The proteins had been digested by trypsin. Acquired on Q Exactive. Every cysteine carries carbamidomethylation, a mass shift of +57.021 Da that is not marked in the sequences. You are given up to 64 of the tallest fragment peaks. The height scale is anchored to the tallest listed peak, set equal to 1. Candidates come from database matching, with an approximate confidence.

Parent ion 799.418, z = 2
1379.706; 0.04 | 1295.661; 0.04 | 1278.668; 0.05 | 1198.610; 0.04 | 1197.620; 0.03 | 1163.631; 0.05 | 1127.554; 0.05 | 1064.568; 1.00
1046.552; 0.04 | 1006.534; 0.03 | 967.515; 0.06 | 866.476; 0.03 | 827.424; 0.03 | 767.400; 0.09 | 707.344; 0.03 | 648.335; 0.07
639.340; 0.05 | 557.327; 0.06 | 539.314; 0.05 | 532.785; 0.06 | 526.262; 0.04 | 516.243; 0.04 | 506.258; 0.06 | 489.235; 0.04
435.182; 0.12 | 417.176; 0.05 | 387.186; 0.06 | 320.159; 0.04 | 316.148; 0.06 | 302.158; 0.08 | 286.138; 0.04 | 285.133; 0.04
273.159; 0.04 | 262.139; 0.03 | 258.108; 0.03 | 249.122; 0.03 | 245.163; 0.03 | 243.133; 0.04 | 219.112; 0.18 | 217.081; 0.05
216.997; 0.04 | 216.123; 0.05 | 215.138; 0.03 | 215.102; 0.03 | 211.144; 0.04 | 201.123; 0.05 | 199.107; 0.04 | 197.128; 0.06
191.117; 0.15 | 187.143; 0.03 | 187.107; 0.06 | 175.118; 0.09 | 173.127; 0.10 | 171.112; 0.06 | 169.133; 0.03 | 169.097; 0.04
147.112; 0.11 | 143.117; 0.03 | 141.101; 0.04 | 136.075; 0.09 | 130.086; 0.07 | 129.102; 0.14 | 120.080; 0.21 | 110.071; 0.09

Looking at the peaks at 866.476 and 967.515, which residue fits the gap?
The residue mass of threonine (T) is 101.048, which matches the gap of 101.039.

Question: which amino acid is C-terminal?
That is arginine (R).

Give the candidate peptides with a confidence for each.
1) AFTDVPTVQIYSTR | 99%

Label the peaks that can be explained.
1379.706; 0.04 y_12 | 1295.661; 0.04 ? | 1278.668; 0.05 y_11 | 1198.610; 0.04 ? | 1197.620; 0.03 ? | 1163.631; 0.05 y_10 | 1127.554; 0.05 ? | 1064.568; 1.00 y_9
1046.552; 0.04 y_9-H2O | 1006.534; 0.03 ? | 967.515; 0.06 y_8 | 866.476; 0.03 y_7 | 827.424; 0.03 ? | 767.400; 0.09 y_6 | 707.344; 0.03 ? | 648.335; 0.07 ?
639.340; 0.05 y_5 | 557.327; 0.06 ? | 539.314; 0.05 internal PTVQI | 532.785; 0.06 y_9²⁺ | 526.262; 0.04 y_4 | 516.243; 0.04 b_5-H2O | 506.258; 0.06 ? | 489.235; 0.04 ?
435.182; 0.12 b_4 | 417.176; 0.05 b_4-H2O | 387.186; 0.06 ? | 320.159; 0.04 b_3 | 316.148; 0.06 internal TDV | 302.158; 0.08 ? | 286.138; 0.04 ? | 285.133; 0.04 ?
273.159; 0.04 ? | 262.139; 0.03 ? | 258.108; 0.03 ? | 249.122; 0.03 internal FT | 245.163; 0.03 ? | 243.133; 0.04 ? | 219.112; 0.18 b_2 | 217.081; 0.05 internal TD
216.997; 0.04 ? | 216.123; 0.05 ? | 215.138; 0.03 ? | 215.102; 0.03 internal DV | 211.144; 0.04 ? | 201.123; 0.05 internal TV | 199.107; 0.04 internal PT | 197.128; 0.06 internal VP
191.117; 0.15 a_2 | 187.143; 0.03 ? | 187.107; 0.06 internal DV-CO | 175.118; 0.09 y_1 | 173.127; 0.10 internal TV-CO | 171.112; 0.06 internal PT-CO | 169.133; 0.03 internal VP-CO | 169.097; 0.04 ?
147.112; 0.11 ? | 143.117; 0.03 ? | 141.101; 0.04 ? | 136.075; 0.09 imm(Y) | 130.086; 0.07 ? | 129.102; 0.14 ? | 120.080; 0.21 imm(F) | 110.071; 0.09 ?

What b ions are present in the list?
b2, b3 and b4.

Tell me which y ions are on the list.
y1, y4, y5, y6, y7, y8, y9, y10, y11 and y12.

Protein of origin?
CLIP-associating protein 2 (clasp2, Q6NYW6), residues 74 to 87.

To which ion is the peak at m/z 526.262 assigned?
m/z: 526.262 | Ion: y_4 | Description: the last 4 residues (YSTR), charge 1+